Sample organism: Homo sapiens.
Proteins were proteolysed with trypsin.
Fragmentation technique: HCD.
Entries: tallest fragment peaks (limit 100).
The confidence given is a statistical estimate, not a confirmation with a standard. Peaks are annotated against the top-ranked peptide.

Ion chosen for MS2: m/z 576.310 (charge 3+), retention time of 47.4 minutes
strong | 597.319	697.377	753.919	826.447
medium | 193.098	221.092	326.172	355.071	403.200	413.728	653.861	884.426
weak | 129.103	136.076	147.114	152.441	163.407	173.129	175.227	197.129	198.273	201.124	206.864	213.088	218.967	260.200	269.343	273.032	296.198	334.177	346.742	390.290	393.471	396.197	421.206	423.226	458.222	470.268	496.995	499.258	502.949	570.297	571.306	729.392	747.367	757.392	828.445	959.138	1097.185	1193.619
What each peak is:
597.319,y10(2+)
697.377,y12(2+)
826.447,y14-H2O(2+)
753.919,y13(2+)
193.098,a2
221.092,b2
653.861,y11(2+)
403.200,b4-H2O
884.426,y7
334.177,b3
747.367,y6
136.076,immonium Y
502.949,y13(3+)
201.124,internal IS
499.258,y8(2+)
197.129,internal PV
421.206,b4
173.129,internal IS-CO
Proposed peptides:
- GYISIPVIHEQN(+0.98)VTR [60%]
- GYISIPVIHEQ(+0.98)NVTR [40%]
Taxon: Homo sapiens
Measured neutral mass: 1725.908 Da